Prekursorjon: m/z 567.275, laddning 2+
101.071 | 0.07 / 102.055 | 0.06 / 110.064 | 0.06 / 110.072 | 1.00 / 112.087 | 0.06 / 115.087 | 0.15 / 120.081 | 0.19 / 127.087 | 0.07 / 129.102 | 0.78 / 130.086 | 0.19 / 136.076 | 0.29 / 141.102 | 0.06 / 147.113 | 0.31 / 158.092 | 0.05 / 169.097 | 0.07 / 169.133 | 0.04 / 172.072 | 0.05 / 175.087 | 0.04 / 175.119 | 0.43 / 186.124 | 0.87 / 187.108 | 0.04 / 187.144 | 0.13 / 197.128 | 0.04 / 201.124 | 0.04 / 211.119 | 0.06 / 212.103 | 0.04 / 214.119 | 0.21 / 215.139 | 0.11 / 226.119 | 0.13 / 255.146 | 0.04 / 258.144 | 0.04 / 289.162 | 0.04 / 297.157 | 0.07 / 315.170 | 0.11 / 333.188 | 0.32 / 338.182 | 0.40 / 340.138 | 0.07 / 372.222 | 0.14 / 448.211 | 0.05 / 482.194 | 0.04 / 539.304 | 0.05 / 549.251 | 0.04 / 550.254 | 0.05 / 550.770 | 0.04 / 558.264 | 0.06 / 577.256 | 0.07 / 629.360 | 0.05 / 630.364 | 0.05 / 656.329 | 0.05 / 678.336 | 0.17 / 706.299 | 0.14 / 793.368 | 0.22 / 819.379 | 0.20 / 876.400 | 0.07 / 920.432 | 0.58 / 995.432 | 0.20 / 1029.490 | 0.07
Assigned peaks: 102.055 -> immonium E, 112.087 -> immonium R-NH3, 158.092 -> y1-NH3, 175.119 -> y1, 186.124 -> a2, 214.119 -> b2, 297.157 -> b3-H2O, 315.170 -> b3, 333.188 -> y3, 448.211 -> y4, 558.264 -> p-H2O 2+, 577.256 -> y5, 706.299 -> y6, 819.379 -> y7, 920.432 -> y8
Proposed peptides:
1. NVTLEEDGTR: 0.99
Formula: C45H76N14O20
Calculated monoisotopic mass: 1132.5360 Da
Share of listed intensity explained: 36%
Bonds covered: 7 of 9
Source protein: Neuralized-like protein 4 (Neurl4, Q5NCX5)
Order not fixed by the main ion series: N1-V2, G8-T9

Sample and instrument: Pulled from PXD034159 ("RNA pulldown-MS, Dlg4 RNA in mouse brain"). Species of origin: Mus musculus. Proteolysis: trypsin. MS instrument: Q Exactive HF.